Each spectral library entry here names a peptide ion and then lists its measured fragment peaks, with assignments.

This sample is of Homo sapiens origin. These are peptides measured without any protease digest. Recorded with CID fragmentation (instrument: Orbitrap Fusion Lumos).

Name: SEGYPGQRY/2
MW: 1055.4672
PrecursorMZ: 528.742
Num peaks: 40
151.082 6
178.257 12
189.087 3 a2
201.087 2
217.082 8 b2
253.085 2
274.103 7 b3
310.661 4 y5^2+
409.172 32 a4
419.157 5 b4-H2O
420.704 2 y7^2+
421.209 3
428.703 13
435.713 3
437.167 36 b4
437.731 5
438.204 4 b8^2+
443.706 2
456.921 6
457.219 2
462.597 7
471.778 3
486.276 3
501.500 2
502.221 3
506.235 3 y4-NH3
510.227 3
510.737 4
620.315 100 y5
677.346 2
693.391 7
743.315 7
761.399 3
776.373 2
783.378 2 y6
793.385 2
804.402 4
840.401 16 y7
856.400 5
891.434 3
Reliability: high

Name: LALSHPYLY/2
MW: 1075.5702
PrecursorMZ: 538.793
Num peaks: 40
151.081 6
165.055 6
178.256 10
178.266 6
182.081 31 y1
185.128 7 b2
267.134 5
295.165 11 y2
374.208 5 int PYL
391.193 6
395.229 9
434.258 16
448.256 17 b8^2+
476.299 7
485.695 5
493.299 4
494.309 11 a5
504.278 7
505.107 4
511.223 7
517.229 11
520.779 9
521.138 4
521.357 22
522.302 19 b5
555.281 21 y4
559.271 9
565.262 5
617.358 5
664.330 4
692.340 4 y5
746.403 5
779.372 16 y6
782.421 25 b7
877.496 4 b8-H2O
892.457 55 y7
894.447 14
894.567 8
895.504 100 b8
963.496 6 y8
Reliability: high

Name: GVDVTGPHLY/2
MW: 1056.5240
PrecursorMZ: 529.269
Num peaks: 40
151.080 3
178.263 6
182.081 5 y1
187.108 4
235.119 9 int PH
239.103 3
272.124 25 b3
295.165 4 y2
326.171 3
343.197 23 a4
355.161 5
371.192 31 b4
411.248 4
412.182 4
426.234 4
432.225 4 y3
442.213 6
444.244 8 a5
451.224 5 y8^2+
454.230 11 b5-H2O
472.240 61 b5
484.205 3
486.564 24
486.898 14
489.169 5
494.188 11
498.174 20
506.689 7
511.180 3
511.215 16
511.256 10 b6-H2O
512.198 19
586.298 100 y5
641.330 6
687.346 97 y6
763.231 4
786.415 17 y7
876.316 5
876.457 5 b9
901.442 52 y8
Reliability: high